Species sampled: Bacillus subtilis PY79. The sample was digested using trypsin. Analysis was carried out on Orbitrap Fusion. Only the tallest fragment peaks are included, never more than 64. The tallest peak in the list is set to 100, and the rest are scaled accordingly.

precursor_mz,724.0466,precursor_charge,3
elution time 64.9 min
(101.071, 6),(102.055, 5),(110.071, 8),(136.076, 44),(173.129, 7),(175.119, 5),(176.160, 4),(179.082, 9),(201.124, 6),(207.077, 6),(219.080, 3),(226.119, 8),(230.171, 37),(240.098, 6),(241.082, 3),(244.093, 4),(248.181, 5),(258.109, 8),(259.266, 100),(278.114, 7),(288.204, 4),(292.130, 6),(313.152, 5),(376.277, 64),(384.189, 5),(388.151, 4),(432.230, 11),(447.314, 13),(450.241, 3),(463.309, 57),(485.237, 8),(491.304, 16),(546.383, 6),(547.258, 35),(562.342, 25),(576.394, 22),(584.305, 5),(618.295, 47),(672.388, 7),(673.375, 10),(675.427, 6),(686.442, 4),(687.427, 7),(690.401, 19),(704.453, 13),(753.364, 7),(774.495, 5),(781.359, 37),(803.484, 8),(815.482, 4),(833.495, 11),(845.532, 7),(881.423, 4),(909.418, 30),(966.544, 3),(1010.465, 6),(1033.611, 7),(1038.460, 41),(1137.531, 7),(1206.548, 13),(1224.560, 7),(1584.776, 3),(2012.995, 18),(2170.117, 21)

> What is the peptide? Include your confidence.
[+229.1629]-SDN[+0.9840]AYQEVSLEQLSK[+229.1629] - 99%

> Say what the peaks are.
{"101.071": "Q immonium", "102.055": "E immonium", "136.076": "Y immonium", "173.129": "int(SL-CO)", "201.124": "int(SL)", "230.171": "intact tag", "240.098": "int(QE-H2O)", "258.109": "int(QE)", "292.130": "int(YQ)", "376.277": "y1", "432.230": "b2", "463.309": "y2", "547.258": "b3", "576.394": "y3", "618.295": "b4", "686.442": "y4-H2O", "687.427": "y4-NH3", "704.453": "y4", "753.364": "a5", "781.359": "b5", "815.482": "y5-H2O", "833.495": "y5", "881.423": "a6", "909.418": "b6", "1010.465": "a7", "1033.611": "y7", "1038.460": "b7", "1137.531": "b8", "1206.548": "b9-H2O", "1224.560": "b9"}